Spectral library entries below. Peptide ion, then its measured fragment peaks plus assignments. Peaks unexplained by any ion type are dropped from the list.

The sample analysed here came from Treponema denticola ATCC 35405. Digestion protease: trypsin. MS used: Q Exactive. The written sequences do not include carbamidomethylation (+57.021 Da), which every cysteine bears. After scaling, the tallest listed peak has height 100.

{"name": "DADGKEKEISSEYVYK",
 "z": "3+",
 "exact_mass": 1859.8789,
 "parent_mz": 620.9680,
 "msms": [[129.102,94,"y1-H2O"],[130.086,37,"y1-NH3"],[136.076,90,"Y immonium"],[147.113,59,"y1"],[159.077,100,"a2"],[186.124,12,"internal GK"],[187.071,39,"b2"],[189.087,5,"internal SE-CO"],[217.082,8,"internal SE"],[235.144,19,"internal YV-CO"],[240.134,15,"internal KE-H2O"],[258.145,5,"internal KE"],[263.140,14,"internal YV"],[286.103,9,"internal SSE-H2O"],[292.165,6,"y2-H2O"],[293.113,7,"internal EY"],[302.099,7,"b3"],[304.114,12,"internal SSE"],[310.176,47,"y2"],[380.145,10,"internal SEY"],[409.245,43,"y3"],[430.192,7,"internal DGKE"],[467.177,14,"internal SSEY"],[554.298,6,"y4-H2O"],[572.307,15,"y4"],[616.256,7,"b6"],[788.383,8,"y6"],[855.391,6,"b8-H2O"],[875.416,23,"y7"],[988.505,8,"y8"]]}
P(correct): 99%

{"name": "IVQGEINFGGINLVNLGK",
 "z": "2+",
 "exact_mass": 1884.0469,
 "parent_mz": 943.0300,
 "msms": [[120.081,51,"F immonium"],[129.102,95,"y1-H2O"],[130.086,26,"y1-NH3"],[147.113,41,"y1"],[185.165,100,"a2"],[186.123,20,"y2-H2O"],[204.134,75,"y2"],[213.160,50,"b2"],[228.134,89,"internal GGI"],[262.119,16,"internal FGG"],[285.156,32,"internal VQG"],[297.120,24,"internal QGE-H2O"],[300.155,26,"internal GEI"],[315.130,89,"internal QGE"],[317.218,42,"y3"],[327.203,31,"internal NLV"],[341.218,32,"b3"],[398.241,24,"b4"],[428.214,19,"internal QGEI"],[431.262,94,"y4"],[527.284,20,"b5"],[530.331,47,"y5"],[643.414,19,"y6"],[757.461,32,"y7"],[984.588,34,"y10"],[1131.656,18,"y11"],[1245.703,20,"y12"]]}
P(correct): 99%

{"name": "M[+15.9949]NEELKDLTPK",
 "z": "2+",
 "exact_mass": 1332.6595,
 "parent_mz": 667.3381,
 "msms": [[129.102,64,"y1-H2O"],[130.086,18,"y1-NH3"],[147.113,38,"y1"],[198.087,13,"b2-CH4SO"],[226.155,22,"y2-H2O"],[227.139,3,"y2-NH3"],[244.166,100,"y2"],[245.058,7,"b2-NH3"],[262.086,22,"b2"],[327.130,9,"b3-CH4SO"],[345.214,10,"y3"],[373.132,5,"internal NEE"],[374.102,4,"b3-NH3"],[391.128,13,"b3"],[440.288,5,"y4-H2O"],[456.173,5,"b4-CH4SO"],[458.258,4,"internal KDLT"],[520.170,9,"b4"],[573.324,8,"y5"],[701.418,8,"y6"],[812.381,4,"b7-CH4SO"],[814.505,5,"y7"],[876.376,5,"b7"],[943.540,4,"y8"],[1072.582,5,"y9"]]}
P(correct): 99%